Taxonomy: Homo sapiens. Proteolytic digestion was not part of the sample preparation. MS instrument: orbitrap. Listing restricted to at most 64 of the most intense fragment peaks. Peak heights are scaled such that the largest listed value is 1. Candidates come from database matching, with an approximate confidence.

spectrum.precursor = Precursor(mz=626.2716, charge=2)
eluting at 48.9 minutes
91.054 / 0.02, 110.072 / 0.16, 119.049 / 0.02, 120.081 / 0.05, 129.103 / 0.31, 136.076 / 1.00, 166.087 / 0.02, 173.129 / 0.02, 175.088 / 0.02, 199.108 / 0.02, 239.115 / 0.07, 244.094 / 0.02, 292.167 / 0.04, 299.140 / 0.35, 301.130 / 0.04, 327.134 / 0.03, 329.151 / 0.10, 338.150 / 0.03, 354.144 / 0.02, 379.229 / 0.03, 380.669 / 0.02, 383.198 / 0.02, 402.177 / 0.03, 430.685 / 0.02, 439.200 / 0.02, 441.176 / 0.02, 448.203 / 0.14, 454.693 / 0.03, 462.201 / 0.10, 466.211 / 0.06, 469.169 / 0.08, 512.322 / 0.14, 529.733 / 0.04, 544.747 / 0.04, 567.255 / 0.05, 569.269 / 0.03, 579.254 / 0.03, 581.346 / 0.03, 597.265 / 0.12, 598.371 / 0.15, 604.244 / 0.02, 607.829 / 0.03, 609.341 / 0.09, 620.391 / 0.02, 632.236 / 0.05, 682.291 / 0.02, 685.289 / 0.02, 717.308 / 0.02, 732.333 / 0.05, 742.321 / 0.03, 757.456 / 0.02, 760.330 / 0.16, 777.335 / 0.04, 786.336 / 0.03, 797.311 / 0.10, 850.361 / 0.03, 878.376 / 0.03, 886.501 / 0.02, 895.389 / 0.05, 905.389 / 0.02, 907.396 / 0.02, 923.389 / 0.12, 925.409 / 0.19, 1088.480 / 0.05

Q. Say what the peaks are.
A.
* 166.087 = y1 +F
* 329.151 = y2 +Y
* 466.211 = y3 +H
* 567.255 = y4 +T
* 682.291 = y5 +D
* 797.311 = y6 +D
* 925.409 = y7 +K
* 1088.480 = y8 +Y
* 544.747 = y8 2+
* 327.134 = b2 +YY
* 685.289 = b5 +KDD
* 786.336 = b6 +T
* 923.389 = b7 +H
* 462.201 = b7 2+
* 448.203 = y3-H2O
* 907.396 = y7-H2O
* 454.693 = y7-NH3 2+
* 905.389 = b7-H2O
* 299.140 = a2
* 239.115 = int TH
* 292.167 = int YK
* 301.130 = int HY
* 354.144 = int DTH
* 402.177 = int THY
* 469.169 = int DDTH
* 110.072 = immonium H
* 120.081 = immonium F
* 136.076 = immonium Y

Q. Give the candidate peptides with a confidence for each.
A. YYKDDTHYF (99%)

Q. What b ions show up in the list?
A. b2, b5, b6 and b7.

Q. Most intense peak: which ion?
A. The peak at m/z 136.076 is the ion immonium Y, which here means the immonium ion of tyrosine.

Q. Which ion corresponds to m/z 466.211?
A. m/z 466.211 is assigned as y3, that is, the last 3 residues (HYF), charge 1+.